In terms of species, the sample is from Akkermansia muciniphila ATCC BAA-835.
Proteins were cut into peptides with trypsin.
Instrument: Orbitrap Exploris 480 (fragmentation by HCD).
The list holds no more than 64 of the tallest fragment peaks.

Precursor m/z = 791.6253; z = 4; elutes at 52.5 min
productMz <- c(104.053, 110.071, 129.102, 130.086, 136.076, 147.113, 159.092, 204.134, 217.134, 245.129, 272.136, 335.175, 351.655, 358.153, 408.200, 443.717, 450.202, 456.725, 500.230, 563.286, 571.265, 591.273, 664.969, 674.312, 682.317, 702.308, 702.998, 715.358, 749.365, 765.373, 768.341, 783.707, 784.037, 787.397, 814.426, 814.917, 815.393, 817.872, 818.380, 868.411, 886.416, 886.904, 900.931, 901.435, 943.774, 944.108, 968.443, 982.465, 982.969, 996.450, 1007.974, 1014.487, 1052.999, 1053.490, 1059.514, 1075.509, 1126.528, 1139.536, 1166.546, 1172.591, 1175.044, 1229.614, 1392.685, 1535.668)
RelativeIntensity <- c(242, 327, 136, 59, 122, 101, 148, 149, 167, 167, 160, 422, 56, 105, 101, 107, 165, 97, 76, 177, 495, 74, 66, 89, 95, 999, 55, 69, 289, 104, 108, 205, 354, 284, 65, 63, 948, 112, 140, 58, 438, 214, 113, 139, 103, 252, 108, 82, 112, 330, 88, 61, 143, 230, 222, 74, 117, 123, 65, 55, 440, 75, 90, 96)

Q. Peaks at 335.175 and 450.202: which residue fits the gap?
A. Gap of 115.027 observed, consistent with residue mass 115.027 for aspartate (D).

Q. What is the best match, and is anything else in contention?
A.
* RDPMAMLPFIGYHVGDYWQHWLDMGK, probability 99%

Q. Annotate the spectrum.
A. 104.053 [imm. M], 110.071 [imm. H], 129.102 [y1-H2O], 130.086 [y1-NH3], 136.076 [imm. Y], 147.113 [y1], 159.092 [imm. W], 204.134 [y2], 217.134 [int(PF-CO)], 245.129 [int(PF)], 272.136 [b2], 335.175 [y3], 351.655 [b6 2+], 358.153 [int(GYH)], 408.200 [b7 2+], 443.717 [y7 2+], 450.202 [y4], 456.725 [b8 2+], 500.230 [b4], 563.286 [y5], 571.265 [b5], 591.273 [y14 3+], 674.312 [a6], 682.317 [y10 2+], 702.308 [b6], 715.358 [int(PFIGYH)], 749.365 [y6], 765.373 [b13 2+], 768.341 [y12 2+], 783.707 [y19 3+], 784.037 [y19 3+ M+1], 787.397 [a7], 814.917 [b14 2+], 815.393 [b7], 817.872 [y13 2+], 818.380 [y13 2+ M+1], 868.411 [y7-H2O], 886.416 [y7], 900.931 [b16 2+], 901.435 [b16 2+ M+1], 943.774 [b23 3+], 944.108 [b23 3+ M+1], 982.465 [b17 2+], 982.969 [b17 2+ M+1], 996.450 [y16 2+], 1014.487 [y8], 1052.999 [y17 2+], 1059.514 [b9], 1075.509 [b18 2+], 1126.528 [y18 2+], 1139.536 [b19 2+], 1166.546 [y19-NH3 2+], 1172.591 [b10], 1175.044 [y19 2+], 1229.614 [b11], 1392.685 [b12], 1535.668 [y12]

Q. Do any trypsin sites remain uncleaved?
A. Missed after R1; count 1.

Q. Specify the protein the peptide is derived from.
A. Phosphoenolpyruvate carboxykinase [GTP] (pckG, B2URF0), residues 465 to 490.

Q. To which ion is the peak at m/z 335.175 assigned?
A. The annotation at m/z 335.175 is y3, which stands for the last 3 residues (MGK), charge 1+.